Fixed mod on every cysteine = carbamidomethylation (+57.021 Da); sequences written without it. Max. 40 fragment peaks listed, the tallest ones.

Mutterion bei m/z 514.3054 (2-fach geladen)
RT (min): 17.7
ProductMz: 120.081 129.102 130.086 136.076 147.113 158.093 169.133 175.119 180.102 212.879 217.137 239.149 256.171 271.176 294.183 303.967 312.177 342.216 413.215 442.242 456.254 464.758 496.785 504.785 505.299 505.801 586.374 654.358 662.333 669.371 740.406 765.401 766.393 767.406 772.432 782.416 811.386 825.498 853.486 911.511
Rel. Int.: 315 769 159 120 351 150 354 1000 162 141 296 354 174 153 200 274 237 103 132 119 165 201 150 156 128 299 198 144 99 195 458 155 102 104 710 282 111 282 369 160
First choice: VRGEAGVALR [99%]
Modified residues: none
Mass error: +2.7 ppm
Intensity explained: 45%
Backbone bonds with an ion: 5 of 9
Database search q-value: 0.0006
Protein: Tripartite motif-containing protein 72 (TRIM72, Q6ZMU5)
Species: Homo sapiens
Measured neutral mass: 1026.596 Da
Annotation:
* 158.09 = y1-17
* 175.12 = y1
* 239.15 = b2-17
* 271.18 = y2-17
* 342.22 = y3-17
* 442.24 = b4
* 456.25 = y9-17(2+)
* 505.30 = prec-18(2+)
* 586.37 = y6
* 669.37 = b7
* 740.41 = b8
* 772.43 = y8
* 825.50 = a9
* 853.49 = b9
* 911.51 = y9-17

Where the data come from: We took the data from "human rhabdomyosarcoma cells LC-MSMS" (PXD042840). The specimen is from Homo sapiens. Sample conditions: strain: RD cell line; EV-A71 strain H; material: cells; medium: DMEM with 2% FBS; treatment: EV-A71 infection + Pien Tze Huang; dose: 20 µg/mL Pien Tze Huang; MOI 0.01; time: 24 h. The protein sample was treated with trypsin for digestion. These are HCD spectra acquired on Q Exactive HF.